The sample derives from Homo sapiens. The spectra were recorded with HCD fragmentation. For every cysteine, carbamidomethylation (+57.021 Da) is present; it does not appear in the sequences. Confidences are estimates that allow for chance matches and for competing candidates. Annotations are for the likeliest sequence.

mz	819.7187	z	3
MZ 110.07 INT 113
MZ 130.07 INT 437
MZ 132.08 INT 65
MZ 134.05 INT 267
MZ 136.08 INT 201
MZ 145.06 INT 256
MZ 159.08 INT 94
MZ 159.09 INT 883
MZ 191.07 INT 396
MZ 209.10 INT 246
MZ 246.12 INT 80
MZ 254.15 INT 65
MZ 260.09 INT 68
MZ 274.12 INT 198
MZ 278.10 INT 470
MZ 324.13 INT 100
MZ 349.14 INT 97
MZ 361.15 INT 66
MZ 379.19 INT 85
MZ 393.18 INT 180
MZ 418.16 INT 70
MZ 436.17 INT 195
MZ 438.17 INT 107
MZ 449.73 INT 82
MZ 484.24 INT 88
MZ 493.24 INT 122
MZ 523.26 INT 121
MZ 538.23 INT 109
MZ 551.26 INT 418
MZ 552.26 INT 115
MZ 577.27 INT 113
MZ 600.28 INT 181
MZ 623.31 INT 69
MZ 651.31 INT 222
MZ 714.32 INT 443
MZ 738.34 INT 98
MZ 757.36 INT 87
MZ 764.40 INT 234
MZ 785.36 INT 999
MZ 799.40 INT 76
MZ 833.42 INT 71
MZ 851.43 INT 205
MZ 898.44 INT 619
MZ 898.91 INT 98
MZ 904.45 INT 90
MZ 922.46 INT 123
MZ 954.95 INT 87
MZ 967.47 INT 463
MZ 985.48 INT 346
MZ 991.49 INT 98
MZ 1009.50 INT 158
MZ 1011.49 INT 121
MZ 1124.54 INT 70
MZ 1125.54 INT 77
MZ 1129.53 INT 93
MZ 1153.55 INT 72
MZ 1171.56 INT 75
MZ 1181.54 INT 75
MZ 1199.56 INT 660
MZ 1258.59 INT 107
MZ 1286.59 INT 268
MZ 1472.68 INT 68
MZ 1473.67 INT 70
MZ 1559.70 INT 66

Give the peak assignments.
b8+ at 785.36 | imm(W) at 159.09 | y12+ at 1199.56 | b9+ at 898.44 | y3+ at 278.10 | b10-H2O+ at 967.47 | b7+ at 714.32 | b6+ at 551.26 | y2+ at 191.07 | b10+ at 985.48 | y13+ at 1286.59 | y1+ at 134.05 | SG internal at 145.06 | b2+ at 209.10 | PDSTHL internal at 651.31 | imm(Y) at 136.08 | SW internal at 274.12 | y5+ at 436.17 | y12++ at 600.28 | b8++ at 393.18 | b10++ at 493.24 | a6+ at 523.26 | b19++ at 1011.49 | imm(H) at 110.07 | b11-H2O++ at 577.27 | PDSTH internal at 538.23 | b5+ at 438.17 | b12+ at 1258.59 | b3+ at 324.13 | y4+ at 349.14 | SA internal at 159.08 | b10-H2O++ at 484.24 | b18++ at 954.95 | a8+ at 757.36 | b9++ at 449.73 | SW-CO internal at 246.12 | y8+ at 799.40 | y12-H2O+ at 1181.54 | b11+ at 1171.56 | b11-H2O+ at 1153.55 | y5-H2O+ at 418.16 | y14+ isotope at 1473.67 | y14+ at 1472.68 | y3-H2O+ at 260.09 | y15+ at 1559.70 | SWS internal at 361.15

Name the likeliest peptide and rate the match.
AHDGGIYAISWSPDSTHLLSASGD
Probability: 99%
Lower-ranked matches: none in contention

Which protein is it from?
WD repeat-containing protein 1 (WDR1, O75083), residues 232 to 255.

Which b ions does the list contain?
b2, b3, b5, b6, b7, b8, b9, b10, b11, b12, b18 and b19.

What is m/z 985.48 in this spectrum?
mz=985.48; ion=b10+; description=the first 10 residues (AHDGGIYAIS), charge 1+